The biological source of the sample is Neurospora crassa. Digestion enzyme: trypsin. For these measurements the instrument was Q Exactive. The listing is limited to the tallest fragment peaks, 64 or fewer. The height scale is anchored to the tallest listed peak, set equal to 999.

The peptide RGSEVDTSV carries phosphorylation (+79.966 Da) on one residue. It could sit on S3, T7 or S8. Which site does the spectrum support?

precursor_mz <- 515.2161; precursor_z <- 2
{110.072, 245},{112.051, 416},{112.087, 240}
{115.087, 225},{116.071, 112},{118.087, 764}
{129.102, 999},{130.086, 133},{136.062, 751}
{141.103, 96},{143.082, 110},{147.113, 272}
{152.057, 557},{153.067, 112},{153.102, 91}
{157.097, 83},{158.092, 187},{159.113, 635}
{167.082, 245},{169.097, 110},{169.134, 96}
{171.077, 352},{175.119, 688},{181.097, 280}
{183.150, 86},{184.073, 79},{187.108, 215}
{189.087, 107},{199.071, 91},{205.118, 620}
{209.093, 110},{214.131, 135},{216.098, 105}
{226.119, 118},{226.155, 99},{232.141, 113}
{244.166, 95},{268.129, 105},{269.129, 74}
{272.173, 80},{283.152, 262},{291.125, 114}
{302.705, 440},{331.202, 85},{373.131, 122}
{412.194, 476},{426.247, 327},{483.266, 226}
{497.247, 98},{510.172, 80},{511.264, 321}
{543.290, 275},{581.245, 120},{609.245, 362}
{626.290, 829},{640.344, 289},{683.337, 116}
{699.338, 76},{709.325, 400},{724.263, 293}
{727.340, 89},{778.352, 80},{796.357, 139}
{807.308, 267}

Site: S3. Peptide: RGS(ph)EVDTSV. The ions b4 at 510.172, b5 at 609.245 and b6 at 724.263 fit S3 and not T7. Placement on S3 fits y2 at 205.118, b5 at 609.245 and b6 at 724.263; placement on S8 does not.

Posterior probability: 0.99
Fragment matches: 118.087 = y1, 205.118 = y2, 214.131 = b2, 510.172 = b4, 609.245 = b5, 724.263 = b6, 187.108 = y2-H2O, 283.152 = b3-H3PO4, 412.194 = b4-H3PO4, 511.264 = b5-H3PO4, 626.290 = b6-H3PO4, 727.340 = b7-H3PO4, 807.308 = b7-H2O, 581.245 = a5, 112.087 = immonium R-NH3